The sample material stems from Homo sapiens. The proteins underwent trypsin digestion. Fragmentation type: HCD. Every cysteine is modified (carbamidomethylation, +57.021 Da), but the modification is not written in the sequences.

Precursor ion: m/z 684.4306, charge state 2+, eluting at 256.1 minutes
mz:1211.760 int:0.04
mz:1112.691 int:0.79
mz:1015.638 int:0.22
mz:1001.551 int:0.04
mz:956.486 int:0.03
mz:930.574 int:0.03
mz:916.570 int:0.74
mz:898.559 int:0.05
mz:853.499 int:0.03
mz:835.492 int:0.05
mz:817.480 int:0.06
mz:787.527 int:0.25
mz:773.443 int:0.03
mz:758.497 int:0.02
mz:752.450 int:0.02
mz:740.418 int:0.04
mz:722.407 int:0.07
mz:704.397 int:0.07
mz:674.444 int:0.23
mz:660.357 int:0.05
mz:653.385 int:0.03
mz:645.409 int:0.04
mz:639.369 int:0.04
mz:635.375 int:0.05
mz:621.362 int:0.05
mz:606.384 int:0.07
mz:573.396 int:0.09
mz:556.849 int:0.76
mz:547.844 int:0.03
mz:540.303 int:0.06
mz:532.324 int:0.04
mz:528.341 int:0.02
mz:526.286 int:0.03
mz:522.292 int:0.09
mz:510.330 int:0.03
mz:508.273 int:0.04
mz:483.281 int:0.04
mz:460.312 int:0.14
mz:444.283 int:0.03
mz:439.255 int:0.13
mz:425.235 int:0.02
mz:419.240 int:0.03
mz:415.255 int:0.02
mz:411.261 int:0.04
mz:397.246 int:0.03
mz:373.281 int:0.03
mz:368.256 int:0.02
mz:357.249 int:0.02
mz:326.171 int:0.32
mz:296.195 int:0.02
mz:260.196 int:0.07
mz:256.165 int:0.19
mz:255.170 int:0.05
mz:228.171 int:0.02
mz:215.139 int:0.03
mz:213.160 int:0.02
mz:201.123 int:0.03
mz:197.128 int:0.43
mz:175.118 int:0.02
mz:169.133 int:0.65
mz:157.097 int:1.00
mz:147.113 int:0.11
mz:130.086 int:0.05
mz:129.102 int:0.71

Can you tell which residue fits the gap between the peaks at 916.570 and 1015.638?
The separation is 99.068, consistent with valine (V) at residue mass 99.068.

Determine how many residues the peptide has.
12 amino acid residues.

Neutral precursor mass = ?
Evaluating 2 × (m/z − 1.00728) gives 1366.847 Da.

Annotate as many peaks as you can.
147.113 y1, 260.196 y2, 373.281 y3, 460.312 y4, 573.396 y5, 674.444 y6, 787.527 y7, 916.570 y8, 1015.638 y9, 1112.691 y10, 556.849 y10²⁺, 1211.760 y11, 606.384 y11²⁺, 157.097 b1, 256.165 b2, 130.086 y1-NH3, 898.559 y8-H2O, 547.844 y10-H2O²⁺, 129.102 a1, 228.171 a2, 169.133 int. VP-CO, 197.128 int. VP, 201.123 int. IS, 215.139 int. IT, 296.195 int. VPV, 326.171 int. PVE, 415.255 int. ITIS, 439.255 int. PVEI, 540.303 int. PVEIT, 653.385 int. PVEITI

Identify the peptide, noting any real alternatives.
#1 (+43.01)-IVPVEITISLLK (99%)

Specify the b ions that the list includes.
b1 and b2.

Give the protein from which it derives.
UMP-CMP kinase (CMPK1, P30085), residues 62 to 73.